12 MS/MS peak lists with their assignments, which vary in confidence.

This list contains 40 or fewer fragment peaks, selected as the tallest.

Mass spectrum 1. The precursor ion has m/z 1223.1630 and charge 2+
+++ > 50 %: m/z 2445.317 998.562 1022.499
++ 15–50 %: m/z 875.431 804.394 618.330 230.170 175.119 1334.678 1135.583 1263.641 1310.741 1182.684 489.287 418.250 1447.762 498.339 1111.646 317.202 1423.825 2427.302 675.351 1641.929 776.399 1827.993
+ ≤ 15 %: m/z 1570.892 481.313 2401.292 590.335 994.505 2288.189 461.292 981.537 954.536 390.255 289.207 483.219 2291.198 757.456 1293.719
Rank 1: (+229.16)-STAEGEAFIQALPGSGTTPLLR
Certainty: 0.99
Elemental formula: C105[13C]4H178N27[15N]O35
Protein match: Periplakin (PPL, O60437)
Assignments:
175.119	y1
230.170	intact tag
289.207	a1
317.202	b1
390.255	a2
418.250	b2
461.292	a3
481.313	y4-NH3
489.287	b3
498.339	y4
590.335	a4
618.330	b4
675.351	b5
757.456	y7
776.399	a6
804.394	b6
875.431	b7
981.537	y10-NH3
994.505	a8
998.562	y10
1022.499	b8
1111.646	y11
1135.583	b9
1182.684	y12
1263.641	b10
1293.719	y13-NH3
1310.741	y13
1334.678	b11
1423.825	y14
1447.762	b12
1570.892	y15
1641.929	y16
1827.993	y18
2445.317	p

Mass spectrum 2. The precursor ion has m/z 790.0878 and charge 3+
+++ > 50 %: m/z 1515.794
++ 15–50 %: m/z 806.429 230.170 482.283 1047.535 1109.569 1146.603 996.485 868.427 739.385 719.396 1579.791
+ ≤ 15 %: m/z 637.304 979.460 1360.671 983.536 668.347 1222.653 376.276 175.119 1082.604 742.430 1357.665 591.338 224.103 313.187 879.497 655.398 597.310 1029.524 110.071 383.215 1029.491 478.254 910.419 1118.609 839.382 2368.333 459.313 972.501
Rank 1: (+229.16)-TM(+15.99)IQSPSGVILQEAADVHAR
Certainty: 0.99
Elemental formula: C98[13C]4H171N28[15N]O33S
Protein match: Desmoplakin (DSP, P15924)
Assignments:
110.071	immonium H
175.119	y1
230.170	intact tag
383.215	y3
478.254	b2
482.283	y4
591.338	b3
597.310	y5
655.398	b4-CH4SO
668.347	y6
719.396	b4
739.385	y7
742.430	b5-CH4SO
806.429	b5
868.427	y8
972.501	b7-H2O
979.460	y9-NH3
983.536	b8-CH4SO
996.485	y9
1029.524	b8-H2O
1047.535	b8
1082.604	b9-CH4SO
1109.569	y10
1118.609	a9
1146.603	b9
1222.653	y11

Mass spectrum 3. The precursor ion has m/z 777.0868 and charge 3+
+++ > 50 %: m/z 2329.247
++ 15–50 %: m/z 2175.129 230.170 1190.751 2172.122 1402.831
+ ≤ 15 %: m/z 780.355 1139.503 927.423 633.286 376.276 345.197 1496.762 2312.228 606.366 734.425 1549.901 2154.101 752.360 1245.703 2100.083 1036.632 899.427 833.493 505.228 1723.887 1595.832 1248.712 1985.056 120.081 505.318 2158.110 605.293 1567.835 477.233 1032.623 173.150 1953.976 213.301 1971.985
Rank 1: (+229.16)-DC(+57.02)QFFPDK(+229.16)VQTEK(+229.16)
Certainty: 0.99
Elemental formula: C96[13C]12H168N21[15N]3O30S
Protein match: Calcium-activated chloride channel regulator 4 (CLCA4, Q14CN2)
Assignments:
120.081	immonium F
230.170	intact tag
345.197	b1
376.276	y1
477.233	a2
505.228	b2
505.318	y2
605.293	a3
606.366	y3
633.286	b3
734.425	y4
752.360	a4
780.355	b4
833.493	y5
899.427	a5
927.423	b5
1139.503	b7
1190.751	y6
1402.831	y8
1496.762	b8
1549.901	y9
1567.835	a9
1595.832	b9
1723.887	b10
1953.976	b12
1985.056	y12
2329.247	p

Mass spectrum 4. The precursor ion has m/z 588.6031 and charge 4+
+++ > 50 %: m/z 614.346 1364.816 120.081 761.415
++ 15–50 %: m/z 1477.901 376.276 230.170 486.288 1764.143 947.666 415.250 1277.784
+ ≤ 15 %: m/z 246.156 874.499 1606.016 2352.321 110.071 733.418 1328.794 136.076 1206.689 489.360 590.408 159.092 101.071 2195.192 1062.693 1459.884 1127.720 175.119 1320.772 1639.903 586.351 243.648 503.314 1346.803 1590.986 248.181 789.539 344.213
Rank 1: (+229.16)-NAAQFLLSTNDK(+229.16)TIK(+229.16)
Certainty: 0.99
Elemental formula: C97[13C]12H182N23[15N]3O30
Protein match: Serine/threonine-protein phosphatase 2A 55 kDa regulatory subunit B alpha isoform (PPP2R2A, P63151)
Assignments:
101.071	immonium Q
120.081	immonium F
230.170	intact tag
344.213	b1
376.276	y1
415.250	b2
486.288	b3
489.360	y2
586.351	a4
590.408	y3
614.346	b4
733.418	a5
761.415	b5
874.499	b6
947.666	y4
1062.693	y5
1277.784	y7
1346.803	y8-H2O
1364.816	y8
1459.884	y9-H2O
1477.901	y9
1590.986	y10

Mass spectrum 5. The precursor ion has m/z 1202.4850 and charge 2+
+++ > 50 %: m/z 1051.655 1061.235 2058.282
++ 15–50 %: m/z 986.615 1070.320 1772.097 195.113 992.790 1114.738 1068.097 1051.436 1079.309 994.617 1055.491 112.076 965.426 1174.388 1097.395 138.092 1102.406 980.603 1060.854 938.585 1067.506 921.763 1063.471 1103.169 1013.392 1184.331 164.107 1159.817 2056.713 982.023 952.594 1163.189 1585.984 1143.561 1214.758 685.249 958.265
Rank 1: unknown

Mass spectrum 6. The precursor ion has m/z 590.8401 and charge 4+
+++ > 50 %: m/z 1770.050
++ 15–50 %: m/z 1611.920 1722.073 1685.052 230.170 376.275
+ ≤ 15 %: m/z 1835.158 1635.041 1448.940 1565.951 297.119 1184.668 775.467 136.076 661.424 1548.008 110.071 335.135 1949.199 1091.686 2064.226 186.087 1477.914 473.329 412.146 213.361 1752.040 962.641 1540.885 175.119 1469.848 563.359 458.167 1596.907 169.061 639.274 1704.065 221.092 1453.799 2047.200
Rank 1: unidentified

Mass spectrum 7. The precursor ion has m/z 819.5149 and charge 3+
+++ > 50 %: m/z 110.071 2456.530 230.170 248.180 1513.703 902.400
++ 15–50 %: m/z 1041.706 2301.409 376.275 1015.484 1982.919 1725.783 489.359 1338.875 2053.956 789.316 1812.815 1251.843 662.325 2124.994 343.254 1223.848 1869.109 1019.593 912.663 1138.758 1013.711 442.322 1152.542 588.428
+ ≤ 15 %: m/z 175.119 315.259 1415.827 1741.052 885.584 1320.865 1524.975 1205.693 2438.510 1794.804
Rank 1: no reliable match

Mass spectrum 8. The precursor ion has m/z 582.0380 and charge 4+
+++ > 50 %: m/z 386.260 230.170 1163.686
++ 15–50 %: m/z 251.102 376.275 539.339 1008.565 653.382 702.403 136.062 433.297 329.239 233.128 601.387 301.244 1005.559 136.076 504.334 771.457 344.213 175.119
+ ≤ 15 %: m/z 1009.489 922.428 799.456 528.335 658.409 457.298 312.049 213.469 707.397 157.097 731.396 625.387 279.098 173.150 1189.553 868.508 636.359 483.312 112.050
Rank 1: unidentified

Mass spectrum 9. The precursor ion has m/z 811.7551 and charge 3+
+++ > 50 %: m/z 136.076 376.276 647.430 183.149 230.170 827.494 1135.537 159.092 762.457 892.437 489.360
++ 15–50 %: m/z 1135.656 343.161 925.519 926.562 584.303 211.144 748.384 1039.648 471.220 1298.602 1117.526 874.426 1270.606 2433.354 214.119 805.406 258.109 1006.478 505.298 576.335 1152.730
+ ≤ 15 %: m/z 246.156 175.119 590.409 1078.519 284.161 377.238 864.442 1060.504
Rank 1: no peptide assigned

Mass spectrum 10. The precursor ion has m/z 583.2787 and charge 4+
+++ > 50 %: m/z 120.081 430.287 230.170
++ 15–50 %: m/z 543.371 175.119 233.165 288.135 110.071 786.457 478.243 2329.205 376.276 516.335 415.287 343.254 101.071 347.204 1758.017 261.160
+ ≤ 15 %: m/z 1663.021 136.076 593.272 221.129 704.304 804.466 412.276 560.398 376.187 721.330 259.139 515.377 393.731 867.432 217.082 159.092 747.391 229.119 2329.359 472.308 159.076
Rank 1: not identified

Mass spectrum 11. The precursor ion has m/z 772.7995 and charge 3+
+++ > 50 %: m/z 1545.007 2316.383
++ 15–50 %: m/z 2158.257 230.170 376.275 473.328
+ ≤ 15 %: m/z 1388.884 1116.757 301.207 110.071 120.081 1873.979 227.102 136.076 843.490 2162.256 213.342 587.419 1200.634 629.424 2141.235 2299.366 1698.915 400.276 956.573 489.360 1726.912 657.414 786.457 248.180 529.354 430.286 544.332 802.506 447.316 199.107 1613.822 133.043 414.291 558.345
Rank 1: (+229.16)-VTVQEREAEALK(+229.16)QK(+229.16)
Certainty: 0.85
Next best: something else, 0.15
Elemental formula: C93[13C]12H181N24[15N]3O30
Protein match: Microfibrillar-associated protein 1 (MFAP1, P55081)
Assignments:
230.170	intact tag
376.275	y1
430.286	b2
529.354	b3
657.414	b4
786.457	b5
2316.383	p

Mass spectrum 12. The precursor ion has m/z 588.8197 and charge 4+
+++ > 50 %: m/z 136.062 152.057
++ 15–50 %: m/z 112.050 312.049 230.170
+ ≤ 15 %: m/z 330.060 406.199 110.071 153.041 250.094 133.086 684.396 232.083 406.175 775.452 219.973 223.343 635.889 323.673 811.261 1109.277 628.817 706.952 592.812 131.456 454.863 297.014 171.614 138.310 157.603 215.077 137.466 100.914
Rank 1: (+42.01)-MPREDAHFIYGYPK(+229.16)K(+229.16)
Certainty: 0.60
Next best: something else, 0.40
Assignments:
110.071	immonium H
230.170	intact tag

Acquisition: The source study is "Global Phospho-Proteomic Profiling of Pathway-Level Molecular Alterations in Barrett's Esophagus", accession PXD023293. Sample source (organism): Homo sapiens. enzyme=trypsin. Instrument | Q Exactive HF-X. Fragment m/z values are singly charged equivalents where a charge could be assigned, and as recorded otherwise.